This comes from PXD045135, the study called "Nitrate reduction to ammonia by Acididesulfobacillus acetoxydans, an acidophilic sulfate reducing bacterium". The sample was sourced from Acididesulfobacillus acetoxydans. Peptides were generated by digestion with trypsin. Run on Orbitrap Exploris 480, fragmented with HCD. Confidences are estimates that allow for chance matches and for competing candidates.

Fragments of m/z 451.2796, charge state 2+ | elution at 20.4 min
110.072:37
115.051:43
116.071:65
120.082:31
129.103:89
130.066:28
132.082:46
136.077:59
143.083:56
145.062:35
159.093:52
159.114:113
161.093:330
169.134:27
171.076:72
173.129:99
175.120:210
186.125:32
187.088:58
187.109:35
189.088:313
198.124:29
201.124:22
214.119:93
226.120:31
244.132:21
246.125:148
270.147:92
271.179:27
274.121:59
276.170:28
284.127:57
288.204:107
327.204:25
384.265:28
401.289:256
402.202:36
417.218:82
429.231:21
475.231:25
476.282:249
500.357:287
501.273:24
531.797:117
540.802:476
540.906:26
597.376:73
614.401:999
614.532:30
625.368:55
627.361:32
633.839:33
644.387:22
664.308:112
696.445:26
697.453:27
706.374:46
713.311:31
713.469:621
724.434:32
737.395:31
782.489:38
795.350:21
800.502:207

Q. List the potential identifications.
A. TSVNVLLR
ID confidence: near certain, 99%

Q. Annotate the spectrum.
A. 159.114 [int SV-CO], 161.093 [a2], 171.076 [b2-H2O], 175.120 [y1], 186.125 [int VN-CO], 187.109 [int SV], 189.088 [b2], 214.119 [int VN], 270.147 [b3-H2O], 271.179 [y2-NH3], 288.204 [y2], 327.204 [int NVL], 384.265 [y3-NH3], 401.289 [y3], 402.202 [b4], 500.357 [y4], 501.273 [b5], 597.376 [y5-NH3], 614.401 [y5], 696.445 [y6-NH3], 713.469 [y6], 782.489 [y7-H2O], 800.502 [y7]

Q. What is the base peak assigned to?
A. m/z 614.401 is y5: the last 5 residues (NVLLR), charge 1+.

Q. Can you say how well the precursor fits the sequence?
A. The calculated m/z comes out at 451.2769, for an error of +6.0 ppm.

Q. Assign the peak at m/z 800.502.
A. Assignment for m/z 800.502: y7, i.e. the last 7 residues (SVNVLLR), charge 1+.

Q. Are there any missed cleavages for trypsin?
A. None were missed.